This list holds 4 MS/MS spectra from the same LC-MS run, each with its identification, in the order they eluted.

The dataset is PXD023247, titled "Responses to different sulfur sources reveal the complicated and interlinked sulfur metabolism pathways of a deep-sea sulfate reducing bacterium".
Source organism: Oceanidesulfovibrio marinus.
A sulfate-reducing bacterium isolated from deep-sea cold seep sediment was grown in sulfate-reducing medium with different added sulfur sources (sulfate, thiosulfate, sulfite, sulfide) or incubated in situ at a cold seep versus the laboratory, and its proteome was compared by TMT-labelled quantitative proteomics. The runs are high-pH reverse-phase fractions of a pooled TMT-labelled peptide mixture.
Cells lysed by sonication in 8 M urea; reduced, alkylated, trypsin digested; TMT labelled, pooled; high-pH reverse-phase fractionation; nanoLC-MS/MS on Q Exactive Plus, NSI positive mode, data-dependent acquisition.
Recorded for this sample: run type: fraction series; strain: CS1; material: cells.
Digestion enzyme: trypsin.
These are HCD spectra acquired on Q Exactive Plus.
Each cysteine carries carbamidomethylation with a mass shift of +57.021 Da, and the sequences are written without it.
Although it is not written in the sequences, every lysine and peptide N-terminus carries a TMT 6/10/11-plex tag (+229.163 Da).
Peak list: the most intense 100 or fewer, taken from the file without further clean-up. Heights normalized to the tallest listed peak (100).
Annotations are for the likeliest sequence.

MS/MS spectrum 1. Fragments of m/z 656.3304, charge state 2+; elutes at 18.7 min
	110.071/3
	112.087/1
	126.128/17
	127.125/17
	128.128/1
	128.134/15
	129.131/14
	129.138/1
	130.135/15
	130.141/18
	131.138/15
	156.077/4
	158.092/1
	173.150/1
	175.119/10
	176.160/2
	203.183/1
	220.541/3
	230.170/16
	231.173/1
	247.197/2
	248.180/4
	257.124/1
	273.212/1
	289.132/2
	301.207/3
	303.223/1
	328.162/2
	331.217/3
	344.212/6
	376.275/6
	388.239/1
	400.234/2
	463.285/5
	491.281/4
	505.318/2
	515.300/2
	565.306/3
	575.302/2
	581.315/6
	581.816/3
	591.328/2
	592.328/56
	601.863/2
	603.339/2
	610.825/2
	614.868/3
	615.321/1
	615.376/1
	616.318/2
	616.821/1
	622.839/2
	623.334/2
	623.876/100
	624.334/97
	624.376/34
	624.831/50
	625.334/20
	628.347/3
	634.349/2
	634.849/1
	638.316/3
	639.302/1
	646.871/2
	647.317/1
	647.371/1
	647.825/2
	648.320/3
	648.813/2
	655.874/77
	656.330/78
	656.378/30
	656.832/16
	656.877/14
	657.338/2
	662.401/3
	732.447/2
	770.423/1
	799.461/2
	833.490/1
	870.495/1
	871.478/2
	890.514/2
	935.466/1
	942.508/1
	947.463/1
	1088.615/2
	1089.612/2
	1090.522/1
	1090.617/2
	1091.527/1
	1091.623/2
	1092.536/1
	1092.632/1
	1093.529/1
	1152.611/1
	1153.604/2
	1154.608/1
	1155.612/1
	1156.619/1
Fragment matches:
112.087,immonium R-NH3
126.128,reporter ion
127.125,reporter ion
128.128,reporter ion
128.134,reporter ion
129.131,reporter ion
129.138,reporter ion
130.135,reporter ion
130.141,reporter ion
131.138,reporter ion
158.092,y1-NH3
175.119,y1
230.170,whole tag
231.173,whole tag isotope
273.212,a1
289.132,y2-NH3
301.207,b1
388.239,b2
591.328,y5
624.334,prec-CH4SO 2+
624.831,prec-CH4SO 2+ isotope
625.334,prec-CH4SO 2+ 2nd isotope
647.825,prec-NH3 2+
656.330,prec 2+
656.832,prec 2+ isotope
657.338,b5-CH4SO
770.423,b6-CH4SO
935.466,b7
942.508,b8-CH4SO
947.463,y9-CH4SO
Rank 1: ASGM[Oxidation]EITAMR (very likely)
PTMs: oxidation on M4 | Elemental formula: C50[13C]4H95N14[15N]O18S2 | Bonds covered: 5 of 9 | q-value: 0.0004 | Order taken from the database: G3-E5, I6-T7, A8-M9

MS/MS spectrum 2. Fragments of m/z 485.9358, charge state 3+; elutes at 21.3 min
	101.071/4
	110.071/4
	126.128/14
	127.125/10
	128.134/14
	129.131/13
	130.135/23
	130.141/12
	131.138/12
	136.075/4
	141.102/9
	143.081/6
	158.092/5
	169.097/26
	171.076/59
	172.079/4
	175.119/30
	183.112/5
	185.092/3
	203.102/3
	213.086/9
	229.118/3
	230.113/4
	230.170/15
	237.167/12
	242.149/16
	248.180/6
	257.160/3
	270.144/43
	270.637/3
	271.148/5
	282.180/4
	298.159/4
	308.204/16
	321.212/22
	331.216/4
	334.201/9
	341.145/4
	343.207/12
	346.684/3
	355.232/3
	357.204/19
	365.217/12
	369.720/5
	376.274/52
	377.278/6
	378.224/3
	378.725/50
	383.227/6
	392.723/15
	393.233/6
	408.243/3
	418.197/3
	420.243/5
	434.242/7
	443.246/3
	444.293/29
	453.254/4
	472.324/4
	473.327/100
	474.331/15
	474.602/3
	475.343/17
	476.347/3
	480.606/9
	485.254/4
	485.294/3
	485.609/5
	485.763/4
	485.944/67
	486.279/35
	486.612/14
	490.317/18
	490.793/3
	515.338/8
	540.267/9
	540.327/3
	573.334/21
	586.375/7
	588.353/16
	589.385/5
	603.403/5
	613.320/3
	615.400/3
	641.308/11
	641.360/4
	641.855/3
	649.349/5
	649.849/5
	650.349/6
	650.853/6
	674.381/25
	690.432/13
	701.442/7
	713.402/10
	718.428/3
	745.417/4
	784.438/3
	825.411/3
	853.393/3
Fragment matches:
101.071,immonium Q
126.128,reporter ion
127.125,reporter ion
128.134,reporter ion
129.131,reporter ion
130.135,reporter ion
130.141,reporter ion
131.138,reporter ion
136.075,immonium Y
230.170,whole tag
376.274,y1
377.278,y1 isotope
393.233,b1
408.243,y5 2+
475.343,y2
476.347,y2 isotope
540.267,b2
586.375,y3-NH3
603.403,y3
613.320,a3
641.308,b3
718.428,y4
853.393,b5
Rank 1: YM[Oxidation]TPDQVK (very likely)
PTMs: oxidation on M2 | Elemental formula: C59[13C]8H108N12[15N]2O19S | Bonds covered: 7 of 7 | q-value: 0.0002 | Order taken from the database: none

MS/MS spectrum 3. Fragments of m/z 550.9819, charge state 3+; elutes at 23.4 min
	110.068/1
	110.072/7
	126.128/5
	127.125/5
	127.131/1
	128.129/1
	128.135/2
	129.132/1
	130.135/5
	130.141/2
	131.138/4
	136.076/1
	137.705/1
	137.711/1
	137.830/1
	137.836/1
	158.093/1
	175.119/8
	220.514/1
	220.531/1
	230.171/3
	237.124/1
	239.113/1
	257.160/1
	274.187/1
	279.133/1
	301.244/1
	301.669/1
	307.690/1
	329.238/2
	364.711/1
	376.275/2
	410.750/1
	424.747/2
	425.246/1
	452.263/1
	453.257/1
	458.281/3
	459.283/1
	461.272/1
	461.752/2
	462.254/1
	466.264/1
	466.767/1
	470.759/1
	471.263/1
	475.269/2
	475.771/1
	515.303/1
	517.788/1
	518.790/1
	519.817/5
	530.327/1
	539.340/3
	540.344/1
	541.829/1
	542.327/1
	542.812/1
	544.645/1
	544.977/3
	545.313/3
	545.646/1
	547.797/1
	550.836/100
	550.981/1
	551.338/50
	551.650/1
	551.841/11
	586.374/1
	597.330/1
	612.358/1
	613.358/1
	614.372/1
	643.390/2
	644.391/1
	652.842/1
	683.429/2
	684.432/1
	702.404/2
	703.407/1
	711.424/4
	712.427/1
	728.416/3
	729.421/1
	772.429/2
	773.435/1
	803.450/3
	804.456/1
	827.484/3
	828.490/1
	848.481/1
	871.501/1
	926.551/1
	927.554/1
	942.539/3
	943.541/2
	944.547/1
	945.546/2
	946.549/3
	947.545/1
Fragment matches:
110.072,immonium H
126.128,reporter ion
127.125,reporter ion
127.131,reporter ion
128.129,reporter ion
128.135,reporter ion
129.132,reporter ion
130.135,reporter ion
130.141,reporter ion
131.138,reporter ion
136.076,immonium Y
230.171,whole tag
239.113,int(HT)
301.244,a1
329.238,b1
376.275,y1
424.747,b6 2+
425.246,b6 2+ isotope
458.281,b2
459.283,b2 isotope
461.752,y5-H2O 2+
462.254,y5-H2O 2+ isotope
466.264,b7-H2O 2+
466.767,b7-H2O 2+ isotope
470.759,y5 2+
471.263,y5 2+ isotope
475.269,b7 2+
475.771,b7 2+ isotope
539.340,y2
540.344,y2 isotope
544.977,prec-H2O 3+
545.313,prec-H2O 3+ isotope
545.646,prec-H2O 3+ 2nd isotope
547.797,b8-H2O 2+
550.981,prec 3+
597.330,y8 2+
612.358,b4
613.358,b4 isotope
652.842,y9-H2O 2+
683.429,a5
684.432,a5 isotope
702.404,y3
703.407,y3 isotope
711.424,b5
712.427,b5 isotope
803.450,y4
804.456,y4 isotope
848.481,b6
Rank 1: VEPGVHTYYK (near certain)
PTMs: only the fixed ones | Elemental formula: C72[13C]8H121N15[15N]2O20 | Bonds covered: 8 of 9 | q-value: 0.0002 | Order taken from the database: P3-G4
Likely interfering peptide: VEGVNVVR (2+, m/z 550.83): y1 175.119, y2 274.187, b3 515.303, b4 614.372, y6 643.390, b5 728.416, y7 772.429, b6 827.484, b7 926.551

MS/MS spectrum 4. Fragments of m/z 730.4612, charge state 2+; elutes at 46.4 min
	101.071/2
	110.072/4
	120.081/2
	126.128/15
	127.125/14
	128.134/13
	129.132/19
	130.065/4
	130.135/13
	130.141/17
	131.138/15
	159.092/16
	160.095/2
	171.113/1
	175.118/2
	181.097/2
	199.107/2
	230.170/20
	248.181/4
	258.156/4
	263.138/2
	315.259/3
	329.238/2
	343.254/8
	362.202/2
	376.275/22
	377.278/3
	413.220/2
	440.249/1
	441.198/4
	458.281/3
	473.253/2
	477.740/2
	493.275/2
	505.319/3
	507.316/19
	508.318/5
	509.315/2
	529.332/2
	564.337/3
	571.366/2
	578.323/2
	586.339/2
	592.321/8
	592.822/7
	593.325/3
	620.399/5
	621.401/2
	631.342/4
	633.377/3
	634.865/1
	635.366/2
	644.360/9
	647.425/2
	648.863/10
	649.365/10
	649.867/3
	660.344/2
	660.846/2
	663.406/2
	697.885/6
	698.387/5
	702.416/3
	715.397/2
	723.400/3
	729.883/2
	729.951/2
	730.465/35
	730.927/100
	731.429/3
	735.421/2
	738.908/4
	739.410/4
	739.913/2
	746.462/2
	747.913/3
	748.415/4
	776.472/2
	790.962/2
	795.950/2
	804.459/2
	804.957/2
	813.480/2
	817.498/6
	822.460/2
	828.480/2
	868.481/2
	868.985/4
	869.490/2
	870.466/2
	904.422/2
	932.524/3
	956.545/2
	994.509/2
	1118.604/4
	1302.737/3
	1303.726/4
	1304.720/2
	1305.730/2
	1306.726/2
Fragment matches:
126.128,reporter ion
127.125,reporter ion
128.134,reporter ion
129.132,reporter ion
130.135,reporter ion
130.141,reporter ion
131.138,reporter ion
230.170,whole tag
329.238,b1
376.275,y1
377.278,y1 isotope
458.281,b2
571.366,b3
647.425,y4
776.472,y5
813.480,b5
Rank 1: VELLETGIK (very likely)
PTMs: only the fixed ones | Elemental formula: C61[13C]8H120N12[15N]2O19 | Bonds covered: 6 of 8 | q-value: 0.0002 | Order taken from the database: T6-I8
Likely interfering peptide: LWDALQEK (2+, m/z 730.93): y2 505.319, b2 529.332, y3 633.377, b3 644.360, b4 715.397, y4 746.462, y5 817.498, b5 828.480, y6 932.524, b6 956.545, y7 1118.604